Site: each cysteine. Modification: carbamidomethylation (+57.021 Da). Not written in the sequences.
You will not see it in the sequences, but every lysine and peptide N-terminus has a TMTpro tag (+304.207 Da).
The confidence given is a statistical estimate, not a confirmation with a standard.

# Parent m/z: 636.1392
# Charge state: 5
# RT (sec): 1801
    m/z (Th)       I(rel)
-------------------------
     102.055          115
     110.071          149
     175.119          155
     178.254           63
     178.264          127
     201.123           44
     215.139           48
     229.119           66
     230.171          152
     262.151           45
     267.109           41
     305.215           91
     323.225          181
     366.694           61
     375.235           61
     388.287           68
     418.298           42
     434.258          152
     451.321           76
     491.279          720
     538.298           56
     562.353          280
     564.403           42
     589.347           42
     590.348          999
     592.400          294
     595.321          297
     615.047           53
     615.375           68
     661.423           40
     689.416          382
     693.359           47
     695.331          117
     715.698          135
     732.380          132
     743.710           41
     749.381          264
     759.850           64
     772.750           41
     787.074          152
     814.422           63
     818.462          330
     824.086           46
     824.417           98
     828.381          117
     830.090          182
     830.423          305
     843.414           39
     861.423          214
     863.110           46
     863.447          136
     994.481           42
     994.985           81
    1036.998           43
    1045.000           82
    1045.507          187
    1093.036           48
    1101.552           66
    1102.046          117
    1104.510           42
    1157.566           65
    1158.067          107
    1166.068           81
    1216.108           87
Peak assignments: 175.12 [y1 +R]; 262.15 [y2 +S]; 375.24 [y3 +I]; 538.30 [y4 +Y]; 595.32 [y5 +G]; 732.38 [y6 +H]; 366.69 [y6(2+)]; 861.42 [y7 +E]; 1104.51 [y9 +QD]; 695.33 [y11(2+) +ER]; 759.85 [y12(2+) +E]; 828.38 [y13(2+) +H]; 715.70 [y15(3+) +GK]; 749.38 [y16(3+) +T]; 787.07 [y17(3+) +I]; 830.09 [y18(3+) +E]; 863.11 [y19(3+) +V]; 434.26 [b1 +E]; 491.28 [b2 +G]; 590.35 [b3 +V]; 689.42 [b4 +V]; 818.46 [b5 +E]; 772.75 [b15(3+)]; 843.41 [y7-18]; 562.35 [a3]; 661.42 [a4]; 201.12 [int. IS]; 215.14 [int. IT]; 229.12 [int. VE]; 267.11 [int. HE]; 102.06 [imm E]; 110.07 [imm H]; 305.22 [tag ion]; 830.42 [y18(3+) iso1]; 863.45 [y19(3+) iso1]
Likeliest peptide: EGVVEITGKHEERQDEHGYISR (prob. 99%)
Molecular formula: C124[13C]14H220N36[15N]4O45
Monoisotopic mass: 3175.6507 Da
Error: +2.8 ppm
Share of listed intensity explained: 71%
Cleavages seen: 18 of 21
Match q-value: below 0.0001
Source protein: Heat shock protein beta-1 (Hspb1, P14602)
Location: 119-140
Organism: Mus musculus
Order taken from the database: G8-K9, E12-R13, Q14-D15

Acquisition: The sample was sourced from Mus musculus. Recorded for this sample: material: heart. The digesting enzyme was trypsin. Tandem mass spectra were obtained on Orbitrap Fusion Lumos by means of HCD fragmentation.